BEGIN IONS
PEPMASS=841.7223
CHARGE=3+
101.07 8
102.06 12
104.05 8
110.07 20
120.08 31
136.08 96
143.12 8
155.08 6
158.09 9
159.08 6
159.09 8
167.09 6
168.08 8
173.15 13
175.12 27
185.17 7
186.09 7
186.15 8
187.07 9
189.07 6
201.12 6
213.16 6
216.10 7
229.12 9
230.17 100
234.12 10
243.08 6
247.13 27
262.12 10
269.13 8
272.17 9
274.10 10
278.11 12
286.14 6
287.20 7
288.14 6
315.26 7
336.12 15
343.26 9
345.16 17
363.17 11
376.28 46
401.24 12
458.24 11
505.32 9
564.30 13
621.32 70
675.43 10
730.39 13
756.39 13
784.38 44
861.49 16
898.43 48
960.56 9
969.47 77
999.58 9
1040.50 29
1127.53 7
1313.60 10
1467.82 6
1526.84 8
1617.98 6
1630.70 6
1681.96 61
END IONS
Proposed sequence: (+229.16)-GNYGYNAASGEYGDLVEMGVLD
Assignment confidence: firm
Modified residues: a TMT 6/10/11-plex tag on the N-terminus; Precursor error: -0.9 ppm; Share of listed intensity explained: 61%; Backbone bonds with an ion: 11 of 21; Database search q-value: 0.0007; Protein: Chaperonin GroEL (groEL, Q0KDR7); Position in protein: 474-495; Species: Cupriavidus necator; Cleavage: one end was not made by the enzyme; Residues whose order the peaks leave open: G10-E11, Y12-V20, L21-D22
Ion assignments: 230.17 -> cleaved tag, 136.08 -> imm. Y, 969.47 -> b7+, 621.32 -> b4+, 898.43 -> b6+, 784.38 -> b5+, 1040.50 -> b8+, 247.13 -> y2+, 336.12 -> int. YGD, 564.30 -> b3+, 756.39 -> a5+, 401.24 -> b2+, 278.11 -> int. NY, 102.06 -> imm. E, 1313.60 -> b11+, 274.10 -> int. SGE, 229.12 -> y2-H2O+, 158.09 -> int. NA-CO, 187.07 -> int. GE, 104.05 -> imm. M, 185.17 -> int. LV-CO, 216.10 -> int. ASG, 1127.53 -> b9+, 186.09 -> int. NA, 287.20 -> b1+, 1630.70 -> b14-H2O+, 288.14 -> int. MGV, 159.08 -> int. AS, 213.16 -> int. LV, 286.14 -> int. GDL, 189.07 -> int. MG

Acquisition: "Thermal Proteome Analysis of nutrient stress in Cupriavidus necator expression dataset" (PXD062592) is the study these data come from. The specimen is from Cupriavidus necator H16. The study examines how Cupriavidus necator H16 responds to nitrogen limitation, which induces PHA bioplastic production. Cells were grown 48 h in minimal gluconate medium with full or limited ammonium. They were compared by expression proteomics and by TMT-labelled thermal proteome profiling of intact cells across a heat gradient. Conditions of this sample: strain: H16; material: cells. Proteins were cut into peptides with trypsin. Instrument: Q Exactive. Processing: isotope clusters collapsed and converted to charge 1; other peaks left as measured.